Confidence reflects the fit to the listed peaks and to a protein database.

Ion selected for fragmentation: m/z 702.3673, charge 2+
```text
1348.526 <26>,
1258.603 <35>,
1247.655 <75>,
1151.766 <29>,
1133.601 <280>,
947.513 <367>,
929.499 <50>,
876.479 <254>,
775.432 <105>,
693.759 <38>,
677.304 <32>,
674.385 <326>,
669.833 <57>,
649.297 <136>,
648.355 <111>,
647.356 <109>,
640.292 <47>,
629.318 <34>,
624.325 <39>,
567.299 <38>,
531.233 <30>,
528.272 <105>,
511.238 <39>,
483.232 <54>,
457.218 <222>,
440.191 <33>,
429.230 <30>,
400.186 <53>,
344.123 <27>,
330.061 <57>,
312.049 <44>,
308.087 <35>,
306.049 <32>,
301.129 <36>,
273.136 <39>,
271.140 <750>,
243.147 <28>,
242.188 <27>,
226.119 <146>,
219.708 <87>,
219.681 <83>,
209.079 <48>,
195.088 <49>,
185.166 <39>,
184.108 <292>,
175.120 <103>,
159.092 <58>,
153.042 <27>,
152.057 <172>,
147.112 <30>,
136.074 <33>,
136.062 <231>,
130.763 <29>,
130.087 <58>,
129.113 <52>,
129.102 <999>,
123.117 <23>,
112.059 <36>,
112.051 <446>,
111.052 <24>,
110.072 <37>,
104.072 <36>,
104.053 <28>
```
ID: (+57.02)-VNWATTPSSQKK (prob. 70%)
Annotation: a1+ at 129.102; y1-NH3+ at 130.087; y1+ at 147.112; imm. W at 159.092; a2+ at 243.147; b2+ at 271.140; int(NW-CO) at 273.136; int(NW) at 301.129; int(PSSQ) at 400.186; a3+ at 429.230; b3-NH3+ at 440.191; b3+ at 457.218; b4-NH3+ at 511.238; y10++ at 567.299; y11++ at 624.325; b11++ at 629.318; y6+ at 674.385; y7+ at 775.432; y8+ at 876.479; y9-H2O+ at 929.499; y9+ at 947.513; y10+ at 1133.601; y11+ at 1247.655

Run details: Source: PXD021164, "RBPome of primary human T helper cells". The sample derives from Homo sapiens. The study maps RNA-binding proteins (the RBPome) of primary T helper cells by UV crosslinking followed by oligo-dT RNA interactome capture and orthogonal organic phase separation. This human RNA interactome capture subset compares UV-crosslinked with non-crosslinked CD4+ T cell blasts cultured under TH0 conditions from separate donors, plus one induced regulatory T cell sample. Experimental condition: material: CD4+ T helper cells (TH0 culture); treatment: UV crosslinking; extract: oligo-dT RNA interactome capture eluate, RNase treated. For digestion, trypsin was used. Instrument = Q Exactive HF; fragmentation = HCD.